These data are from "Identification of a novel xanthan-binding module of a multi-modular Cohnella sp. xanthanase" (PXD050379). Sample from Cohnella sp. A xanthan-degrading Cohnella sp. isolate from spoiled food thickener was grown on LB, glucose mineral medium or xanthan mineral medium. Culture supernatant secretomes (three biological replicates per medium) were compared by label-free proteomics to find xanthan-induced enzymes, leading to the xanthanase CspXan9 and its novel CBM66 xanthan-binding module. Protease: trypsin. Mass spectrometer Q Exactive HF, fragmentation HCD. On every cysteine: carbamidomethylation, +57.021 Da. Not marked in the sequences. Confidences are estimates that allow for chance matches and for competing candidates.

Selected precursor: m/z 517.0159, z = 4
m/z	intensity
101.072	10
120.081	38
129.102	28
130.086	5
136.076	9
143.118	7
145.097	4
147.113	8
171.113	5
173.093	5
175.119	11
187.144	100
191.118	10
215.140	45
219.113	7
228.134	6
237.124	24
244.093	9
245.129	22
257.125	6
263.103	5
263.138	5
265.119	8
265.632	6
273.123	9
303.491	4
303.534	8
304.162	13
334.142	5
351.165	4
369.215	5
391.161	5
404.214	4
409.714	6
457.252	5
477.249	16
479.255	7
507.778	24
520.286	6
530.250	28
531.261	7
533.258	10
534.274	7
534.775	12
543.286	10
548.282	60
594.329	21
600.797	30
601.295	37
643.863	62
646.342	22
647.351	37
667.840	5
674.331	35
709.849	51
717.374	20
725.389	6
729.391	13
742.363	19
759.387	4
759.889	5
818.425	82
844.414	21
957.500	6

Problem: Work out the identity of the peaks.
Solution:
b6: 548.282
y12(2+): 709.849
imm F: 120.081
b7: 647.351
y5: 601.295
y11(2+): 674.331
y10(2+): 600.797
y7: 844.414
b5: 477.249
y6: 729.391
y2: 304.162
y9-NH3(2+): 534.775
y1: 175.119
internal AF-CO: 191.118
imm Q: 101.072
y9(2+): 543.286
imm Y: 136.076
internal DQ: 244.093
y9-H2O(2+): 534.274
y8(2+): 479.255
internal AF: 219.113
b6-NH3: 531.261
internal AV-CO: 143.118
y8: 957.500
a6: 520.286
internal GGAA: 257.125
y4(2+): 265.632
b15-NH3(2+): 759.889
internal AFD: 334.142
internal FDQ: 391.161
internal AV: 171.113
internal FD: 263.103
y13(2+): 759.387

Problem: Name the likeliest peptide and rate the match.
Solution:
1. KYGGAAVAFDQIDKAPEER - firm